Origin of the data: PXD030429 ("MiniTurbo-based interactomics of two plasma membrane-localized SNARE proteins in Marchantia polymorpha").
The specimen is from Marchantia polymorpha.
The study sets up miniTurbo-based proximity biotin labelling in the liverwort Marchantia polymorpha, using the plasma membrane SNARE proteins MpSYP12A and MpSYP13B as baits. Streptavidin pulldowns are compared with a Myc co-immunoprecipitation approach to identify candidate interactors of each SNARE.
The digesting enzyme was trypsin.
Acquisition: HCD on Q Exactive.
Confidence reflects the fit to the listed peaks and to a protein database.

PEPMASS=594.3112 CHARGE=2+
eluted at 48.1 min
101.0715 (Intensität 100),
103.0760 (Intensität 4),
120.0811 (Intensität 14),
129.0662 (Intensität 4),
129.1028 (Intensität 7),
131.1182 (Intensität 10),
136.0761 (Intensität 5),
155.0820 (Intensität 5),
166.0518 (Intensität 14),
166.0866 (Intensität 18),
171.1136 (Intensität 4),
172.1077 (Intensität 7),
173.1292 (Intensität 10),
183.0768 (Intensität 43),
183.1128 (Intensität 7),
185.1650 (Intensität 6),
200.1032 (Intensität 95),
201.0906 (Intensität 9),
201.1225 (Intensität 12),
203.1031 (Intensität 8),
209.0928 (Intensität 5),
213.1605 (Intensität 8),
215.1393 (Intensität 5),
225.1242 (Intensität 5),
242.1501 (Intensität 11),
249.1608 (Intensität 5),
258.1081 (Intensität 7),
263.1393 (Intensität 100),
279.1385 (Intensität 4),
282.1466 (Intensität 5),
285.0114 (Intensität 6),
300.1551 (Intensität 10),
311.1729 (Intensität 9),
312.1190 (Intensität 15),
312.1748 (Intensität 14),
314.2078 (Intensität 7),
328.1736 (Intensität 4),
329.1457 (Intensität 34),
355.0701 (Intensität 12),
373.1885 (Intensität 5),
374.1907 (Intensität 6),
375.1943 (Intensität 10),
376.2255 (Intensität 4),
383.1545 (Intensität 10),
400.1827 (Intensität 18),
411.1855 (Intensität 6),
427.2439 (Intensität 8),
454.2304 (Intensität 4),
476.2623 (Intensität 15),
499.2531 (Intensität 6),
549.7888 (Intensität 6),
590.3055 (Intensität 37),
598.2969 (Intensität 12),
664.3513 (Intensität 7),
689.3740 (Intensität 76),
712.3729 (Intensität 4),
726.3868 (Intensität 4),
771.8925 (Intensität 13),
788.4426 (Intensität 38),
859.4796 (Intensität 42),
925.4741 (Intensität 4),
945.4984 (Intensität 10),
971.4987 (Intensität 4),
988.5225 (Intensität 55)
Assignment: AQEAVVNGRPF
P(correct): 99%
Modifications: none | Chemical formula: C52H82N16O16 | Explained intensity: 73% | Specificity: one end was not made by the enzyme | Residues whose order the peaks leave open: A1-Q2, G8-R9
Matched peaks: 166.09 = y1 +F, 263.14 = y2 +P, 476.26 = y4 +GR, 590.31 = y5 +N, 689.37 = y6 +V, 788.44 = y7 +V, 859.48 = y8 +A, 988.52 = y9 +E, 200.10 = b2 +AQ, 329.15 = b3 +E, 400.18 = b4 +A, 499.25 = b5 +V, 971.50 = y9-17, 549.79 = y10-18^2, 183.08 = b2-17, 312.12 = b3-17, 383.15 = b4-17, 172.11 = a2, 171.11 = internal AV, 258.11 = internal QE, 282.15 = internal EAV-18, 300.16 = internal EAV, 328.17 = internal NGR, 427.24 = internal VNGR, 101.07 = Q immonium, 120.08 = F immonium